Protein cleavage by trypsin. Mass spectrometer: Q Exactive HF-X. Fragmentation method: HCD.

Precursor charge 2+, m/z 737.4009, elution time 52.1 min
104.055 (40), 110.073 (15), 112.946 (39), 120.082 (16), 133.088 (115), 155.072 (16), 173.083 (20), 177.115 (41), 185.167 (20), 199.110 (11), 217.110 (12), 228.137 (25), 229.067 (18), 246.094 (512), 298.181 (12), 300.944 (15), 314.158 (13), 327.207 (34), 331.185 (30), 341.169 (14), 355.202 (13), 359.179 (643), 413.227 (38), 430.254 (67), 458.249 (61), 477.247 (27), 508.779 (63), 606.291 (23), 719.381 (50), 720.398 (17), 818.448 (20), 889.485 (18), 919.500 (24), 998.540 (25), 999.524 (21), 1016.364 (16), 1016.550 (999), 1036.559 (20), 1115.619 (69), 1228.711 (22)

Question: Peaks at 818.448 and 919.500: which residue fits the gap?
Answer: The residue mass of threonine (T) is 101.048, which matches the gap of 101.052.

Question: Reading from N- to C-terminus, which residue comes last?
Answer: Arginine, R.

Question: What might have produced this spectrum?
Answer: MNLVPTVIEQSSR
Chance of being right: 99%
Other possibilities: -

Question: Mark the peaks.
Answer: {"y4": 477.247, "y5": 606.291, "y6": 719.381, "y7": 818.448, "y8": 919.500, "y9": 1016.550, "y9++": 508.779, "y10": 1115.619, "y11": 1228.711, "b2": 246.094, "b3": 359.179, "b4": 458.249, "y9-H2O": 998.540, "y9-NH3": 999.524, "b2-NH3": 229.067, "b3-H2O": 341.169, "a3": 331.185, "a4": 430.254, "int PT": 199.110, "int NL": 228.137, "int VPT": 298.181, "int NLV": 327.207, "Imm-M": 104.055}